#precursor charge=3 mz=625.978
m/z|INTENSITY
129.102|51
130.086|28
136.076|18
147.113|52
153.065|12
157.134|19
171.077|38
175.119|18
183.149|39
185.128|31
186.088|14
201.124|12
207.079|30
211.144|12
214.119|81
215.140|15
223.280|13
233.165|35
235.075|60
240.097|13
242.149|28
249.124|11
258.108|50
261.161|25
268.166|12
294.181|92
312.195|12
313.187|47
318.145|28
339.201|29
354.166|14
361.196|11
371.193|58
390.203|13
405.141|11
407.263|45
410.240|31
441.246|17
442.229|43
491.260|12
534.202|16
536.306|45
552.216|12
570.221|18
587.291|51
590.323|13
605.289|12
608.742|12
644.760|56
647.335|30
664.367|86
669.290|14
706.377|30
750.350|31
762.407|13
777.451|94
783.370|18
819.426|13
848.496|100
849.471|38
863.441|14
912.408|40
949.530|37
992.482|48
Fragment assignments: 147.113 y1; 294.181 y2; 407.263 y3; 536.306 y4; 664.367 y5; 777.451 y6; 848.496 y7; 949.530 y8; 235.075 b2; 570.221 b5; 669.290 b6; 129.102 y1-H2O; 130.086 y1-NH3; 647.335 y5-NH3; 171.077 b2-CH4SO; 258.108 b3-CH4SO; 405.141 b4-H2O; 552.216 b5-H2O; 605.289 b6-CH4SO; 207.079 a2; 313.187 internal-AIQ; 371.193 internal-IQE; 390.203 internal-ELF; 442.229 internal-AIQE
Best hit: M(ox)SSTFVGNSTAIQELFK [almost certain, 99%]
PTMs: oxidation on M1 | Elemental formula: C82H130N20O28S | Share of listed intensity explained: 53% | Bond coverage: 11 of 16 | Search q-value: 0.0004 | Order not fixed by the main ion series: M1-S2, S3-F5, G7-S9

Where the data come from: This sample is of Sordaria macrospora origin. The sample: genotype: wild type; medium: SWG medium. enzyme=trypsin. The mass spectrometer used was Q Exactive HF, with HCD as the fragmentation method.